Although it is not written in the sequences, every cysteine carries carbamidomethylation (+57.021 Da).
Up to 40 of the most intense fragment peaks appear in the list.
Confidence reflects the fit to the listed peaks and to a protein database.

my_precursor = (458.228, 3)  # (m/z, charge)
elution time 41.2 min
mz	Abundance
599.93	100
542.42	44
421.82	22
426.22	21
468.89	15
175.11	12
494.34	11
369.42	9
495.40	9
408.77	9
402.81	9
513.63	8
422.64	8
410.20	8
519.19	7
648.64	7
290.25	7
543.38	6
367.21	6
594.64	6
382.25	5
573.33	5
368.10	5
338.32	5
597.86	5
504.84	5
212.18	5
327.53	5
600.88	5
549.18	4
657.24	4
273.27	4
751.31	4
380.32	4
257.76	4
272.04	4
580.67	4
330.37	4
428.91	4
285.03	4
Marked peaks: 338.32: y2, 542.42: y9^2+, 290.25: b3, 175.11: b2 or y1, 468.89: y8^2+ or b9^2+, 494.34: y4 or b5, 599.93: y10^2+ or b11^2+
Peptide candidates:
  SSDFGKAWGVYR	99%
Mods: none; Cleavages seen: 2 of 11; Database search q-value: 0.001; Protein match: Laminin subunit beta-1 (Lamb1, P02469); Position in protein: 153-164; Observed mass: 1371.662 Da

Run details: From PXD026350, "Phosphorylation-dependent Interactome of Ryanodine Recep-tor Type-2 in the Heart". Source species: Mus musculus. Sample details: material: heart ventricle lysate. The digestion used trypsin. The spectra come from LTQ Orbitrap Discovery, and fragmentation was by CID. Low-resolution MS/MS; allow 0.5 m/z on fragment masses.